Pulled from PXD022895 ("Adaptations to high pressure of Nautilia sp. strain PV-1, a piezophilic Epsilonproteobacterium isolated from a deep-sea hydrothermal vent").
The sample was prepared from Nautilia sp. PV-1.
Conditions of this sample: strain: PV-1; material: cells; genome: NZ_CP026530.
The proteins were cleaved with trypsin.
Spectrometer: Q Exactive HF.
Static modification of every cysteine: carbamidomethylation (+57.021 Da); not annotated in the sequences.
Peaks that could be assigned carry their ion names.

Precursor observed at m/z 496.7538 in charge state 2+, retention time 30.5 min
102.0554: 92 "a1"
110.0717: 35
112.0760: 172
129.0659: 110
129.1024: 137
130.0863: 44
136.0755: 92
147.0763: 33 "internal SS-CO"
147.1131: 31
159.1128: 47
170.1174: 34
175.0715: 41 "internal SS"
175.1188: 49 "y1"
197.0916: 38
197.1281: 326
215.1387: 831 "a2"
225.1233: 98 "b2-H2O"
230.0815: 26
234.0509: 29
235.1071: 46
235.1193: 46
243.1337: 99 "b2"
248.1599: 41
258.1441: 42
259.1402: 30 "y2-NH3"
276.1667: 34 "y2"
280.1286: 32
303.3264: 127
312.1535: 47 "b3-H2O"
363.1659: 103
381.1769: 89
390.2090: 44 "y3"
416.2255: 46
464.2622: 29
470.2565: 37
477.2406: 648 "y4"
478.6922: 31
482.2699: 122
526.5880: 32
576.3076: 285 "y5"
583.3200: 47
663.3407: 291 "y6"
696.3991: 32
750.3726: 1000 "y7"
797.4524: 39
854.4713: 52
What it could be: {"EISSVSNTR": "very strong, 99%"}
PTMs: none; Chemical formula: C39H69N13O17; Calculated monoisotopic mass: 991.4934 Da; Precursor mass error: -0.4 ppm; Share of listed intensity explained: 63%; Bond coverage: 7 of 8; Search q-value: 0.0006; From protein: Serine--tRNA ligase (serS, B9L7B0); Observed mass: 991.493 Da